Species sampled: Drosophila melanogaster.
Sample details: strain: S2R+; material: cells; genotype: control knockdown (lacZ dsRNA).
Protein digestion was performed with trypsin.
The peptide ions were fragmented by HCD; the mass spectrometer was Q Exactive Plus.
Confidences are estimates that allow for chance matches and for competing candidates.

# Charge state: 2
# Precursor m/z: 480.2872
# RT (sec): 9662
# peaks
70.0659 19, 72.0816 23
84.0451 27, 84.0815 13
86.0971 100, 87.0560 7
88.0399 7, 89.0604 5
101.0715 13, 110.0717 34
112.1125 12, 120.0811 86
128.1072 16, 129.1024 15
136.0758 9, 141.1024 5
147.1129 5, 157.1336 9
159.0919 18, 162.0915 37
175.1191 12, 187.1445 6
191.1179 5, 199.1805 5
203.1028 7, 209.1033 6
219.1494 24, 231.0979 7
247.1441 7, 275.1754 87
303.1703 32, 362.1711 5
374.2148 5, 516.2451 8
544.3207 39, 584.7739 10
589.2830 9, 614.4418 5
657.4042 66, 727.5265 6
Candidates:
* [Delta:H(2)C(2)]-IYLGLAQR	probable, 85%
Modifications: an acetaldehyde adduct on the N-terminus; Intensity explained: 50%; Backbone bonds with an ion: 5 of 7; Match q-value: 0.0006; Protein match: Phagocyte signaling-impaired protein (psidin, Q9VDQ7); Protein positions: 175-182; Taxon: Drosophila melanogaster; Stretches of unproven order: I1-Y2, G4-L5
Identified fragments:
175.12 → y1
374.21 → y3
544.32 → y5
303.17 → b2
657.40 → b6
112.11 → a1
275.18 → a2
84.05 → Imm-Q-NH3
86.10 → Imm-L/I
101.07 → Imm-Q
136.08 → Imm-Y